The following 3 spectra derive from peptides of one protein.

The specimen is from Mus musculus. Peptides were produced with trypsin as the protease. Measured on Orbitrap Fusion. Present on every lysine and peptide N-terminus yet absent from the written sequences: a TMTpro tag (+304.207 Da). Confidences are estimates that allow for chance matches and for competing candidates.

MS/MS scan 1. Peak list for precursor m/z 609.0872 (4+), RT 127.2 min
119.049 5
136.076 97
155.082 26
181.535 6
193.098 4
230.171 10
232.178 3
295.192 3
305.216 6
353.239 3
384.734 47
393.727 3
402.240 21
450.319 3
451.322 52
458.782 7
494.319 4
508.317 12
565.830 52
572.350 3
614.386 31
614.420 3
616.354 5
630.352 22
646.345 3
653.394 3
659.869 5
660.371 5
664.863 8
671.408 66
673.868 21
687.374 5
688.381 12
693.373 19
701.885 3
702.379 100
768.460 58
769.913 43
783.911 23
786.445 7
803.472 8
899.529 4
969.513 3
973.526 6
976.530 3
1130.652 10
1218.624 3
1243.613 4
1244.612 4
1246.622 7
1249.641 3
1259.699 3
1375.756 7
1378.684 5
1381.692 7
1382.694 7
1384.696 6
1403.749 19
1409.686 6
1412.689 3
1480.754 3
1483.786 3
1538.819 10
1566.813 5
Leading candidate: AGRVDLVDESGYVPGYK (prob. 99%)
Ion assignments: b11^2 at 702.379, immonium Y at 136.076, y3 at 671.408, y4 at 768.460, y1 at 451.322, b8^2 at 565.830, y4^2 at 384.734, y2 at 614.386, internal-PG at 155.082, b12^2 at 783.911, b9^2 at 630.352, b5^2 at 402.240, b10^2 at 673.868, b11-18^2 at 693.373, b11 at 1403.749, b7^2 at 508.317, b8 at 1130.652, a12 at 1538.819, b10-18^2 at 664.863, b5 at 803.472, a11 at 1375.756, b6^2 at 458.782, b5-17 at 786.445, whole tag at 305.216, b12 at 1566.813, b6-17 at 899.529, b3^2 at 295.192, b9 at 1259.699, y3-18 at 653.394, b3-17 at 572.350, b5-17^2 at 393.727

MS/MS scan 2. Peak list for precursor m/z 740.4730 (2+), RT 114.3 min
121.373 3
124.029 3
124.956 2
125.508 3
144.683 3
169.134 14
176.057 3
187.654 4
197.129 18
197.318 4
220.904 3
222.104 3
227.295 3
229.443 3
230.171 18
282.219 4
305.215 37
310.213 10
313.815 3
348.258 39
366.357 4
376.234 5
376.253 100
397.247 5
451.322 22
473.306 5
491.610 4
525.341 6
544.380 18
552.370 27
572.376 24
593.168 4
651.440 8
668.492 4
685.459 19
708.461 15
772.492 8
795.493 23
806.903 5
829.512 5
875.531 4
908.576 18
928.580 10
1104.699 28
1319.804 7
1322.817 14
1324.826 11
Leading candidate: APVISGVTK (prob. 99%)
Ion assignments: b1 at 376.253, a1 at 348.258, whole tag at 305.215, y8 at 1104.699, y2 at 552.370, b3 at 572.376, y5 at 795.493, y1 at 451.322, b4 at 685.459, y6 at 908.576, a3 at 544.380, internal-PV at 197.129, y4 at 708.461, internal-PV-28 at 169.134, internal-PVI at 310.213, b7 at 928.580, y3 at 651.440, b5 at 772.492, internal-PVIS at 397.247, b2 at 473.306, b6 at 829.512

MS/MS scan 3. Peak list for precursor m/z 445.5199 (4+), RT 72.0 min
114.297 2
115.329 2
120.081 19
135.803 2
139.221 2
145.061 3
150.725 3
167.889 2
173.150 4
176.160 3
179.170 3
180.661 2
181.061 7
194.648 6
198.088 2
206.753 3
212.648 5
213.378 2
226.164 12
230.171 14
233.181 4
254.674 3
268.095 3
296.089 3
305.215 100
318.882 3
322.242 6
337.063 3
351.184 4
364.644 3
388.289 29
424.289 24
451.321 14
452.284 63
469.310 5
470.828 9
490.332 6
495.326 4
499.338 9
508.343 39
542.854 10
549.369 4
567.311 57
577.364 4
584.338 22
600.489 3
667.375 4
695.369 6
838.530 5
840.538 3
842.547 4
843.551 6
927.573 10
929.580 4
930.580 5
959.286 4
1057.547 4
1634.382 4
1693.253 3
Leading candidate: FDQSGKGK (prob. 99%)
Ion assignments: whole tag at 305.215, b1 at 452.284, b2 at 567.311, y2 at 508.343, a1 at 424.289, immonium F at 120.081, y1 at 451.321, y1^2 at 226.164, y5^2 at 542.854, y4^2 at 499.338, y3^2 at 470.828, b3 at 695.369, y2-18 at 490.332, a3 at 667.375, internal-SGK at 577.364, y2^2 at 254.674, internal-SG at 145.061

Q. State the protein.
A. Tubulin polymerization-promoting protein (Tppp, Q7TQD2).

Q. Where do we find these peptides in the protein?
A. APVISGVTK (147-155), FDQSGKGK (179-186), AGRVDLVDESGYVPGYK (189-205).

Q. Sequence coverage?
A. Coverage = 34/218 residues = 16%.